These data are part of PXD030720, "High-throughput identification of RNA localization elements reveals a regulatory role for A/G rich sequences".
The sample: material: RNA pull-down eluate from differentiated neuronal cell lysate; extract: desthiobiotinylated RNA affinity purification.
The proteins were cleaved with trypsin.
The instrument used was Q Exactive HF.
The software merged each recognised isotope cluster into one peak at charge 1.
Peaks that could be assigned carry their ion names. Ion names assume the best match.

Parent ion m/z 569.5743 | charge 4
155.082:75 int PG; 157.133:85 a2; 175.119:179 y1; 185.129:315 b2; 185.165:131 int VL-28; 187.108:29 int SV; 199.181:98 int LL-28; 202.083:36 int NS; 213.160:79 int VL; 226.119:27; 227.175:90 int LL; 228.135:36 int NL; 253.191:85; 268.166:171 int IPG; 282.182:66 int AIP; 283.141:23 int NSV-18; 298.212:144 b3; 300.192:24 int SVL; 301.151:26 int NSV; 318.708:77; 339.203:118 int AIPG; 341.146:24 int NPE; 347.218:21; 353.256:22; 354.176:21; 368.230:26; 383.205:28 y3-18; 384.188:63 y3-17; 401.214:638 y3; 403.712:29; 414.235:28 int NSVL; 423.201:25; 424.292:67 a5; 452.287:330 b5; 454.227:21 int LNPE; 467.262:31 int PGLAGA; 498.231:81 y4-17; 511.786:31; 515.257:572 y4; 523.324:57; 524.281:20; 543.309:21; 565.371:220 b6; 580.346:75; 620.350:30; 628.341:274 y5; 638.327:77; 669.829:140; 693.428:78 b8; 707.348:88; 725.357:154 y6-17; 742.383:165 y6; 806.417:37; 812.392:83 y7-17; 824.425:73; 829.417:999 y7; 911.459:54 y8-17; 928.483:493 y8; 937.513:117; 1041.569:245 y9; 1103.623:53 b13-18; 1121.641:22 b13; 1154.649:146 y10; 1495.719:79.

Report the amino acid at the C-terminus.
That is arginine (R).

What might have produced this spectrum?
IAIPGLAGAGNSVLLVSNLNPER
Chance of being right: 99%

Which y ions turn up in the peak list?
y1, y3, y4, y5, y6, y7, y8, y9 and y10.

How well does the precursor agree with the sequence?
The computed m/z is 569.5747; the error is therefore -0.7 ppm.

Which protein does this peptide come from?
Polypyrimidine tract-binding protein 1 (Ptbp1, P17225), residues 350 to 372.

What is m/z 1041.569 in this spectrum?
m/z: 1041.569 | Ion: y9 | Description: the last 9 residues (LVSNLNPER), charge 1+